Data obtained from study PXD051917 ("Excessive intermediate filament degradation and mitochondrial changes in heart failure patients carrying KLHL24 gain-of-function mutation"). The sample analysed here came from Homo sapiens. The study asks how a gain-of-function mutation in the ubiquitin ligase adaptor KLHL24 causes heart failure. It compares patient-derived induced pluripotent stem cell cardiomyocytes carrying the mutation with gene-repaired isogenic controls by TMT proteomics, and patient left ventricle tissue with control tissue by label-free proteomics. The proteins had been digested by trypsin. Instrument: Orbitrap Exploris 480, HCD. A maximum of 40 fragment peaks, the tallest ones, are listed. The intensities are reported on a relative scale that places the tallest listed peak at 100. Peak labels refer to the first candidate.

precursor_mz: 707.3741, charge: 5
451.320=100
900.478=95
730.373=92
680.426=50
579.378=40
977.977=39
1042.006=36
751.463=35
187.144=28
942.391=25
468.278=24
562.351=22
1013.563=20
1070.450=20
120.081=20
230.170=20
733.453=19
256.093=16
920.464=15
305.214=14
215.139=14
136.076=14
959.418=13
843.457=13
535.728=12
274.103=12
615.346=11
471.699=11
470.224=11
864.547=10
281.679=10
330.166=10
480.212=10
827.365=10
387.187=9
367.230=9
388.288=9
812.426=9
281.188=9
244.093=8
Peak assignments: 451.320 y1, 579.378 y2, 680.426 y3, 751.463 y4, 864.547 y5, 468.278 b1, 615.346 b2, 730.373 b3, 843.457 b4, 900.478 b5, 1013.563 b6, 812.426 b11++, 920.464 b13++, 977.977 b14++, 1042.006 b15++, 562.351 y2-NH3, 281.679 y2-NH3++, 733.453 y4-H2O, 367.230 y4-H2O++, 187.144 int(TI-CO), 215.139 int(TI), 244.093 int(DQ), 256.093 int(DSA-H2O), 274.103 int(DSA), 330.166 int(TID), 387.187 int(IDSA), 120.081 immonium F, 136.076 immonium Y, 305.214 tag ion
Leading candidate: [+304.2071]-YFDLGLPNRDQTDDQVTIDSALATQK[+304.2071], 0.99
Modified residues: a TMTpro tag on the N-terminus and a TMTpro tag on K26
Monoisotopic mass: 3531.8342 Da
Precursor mass error: -0.0 ppm
Intensity explained: 84%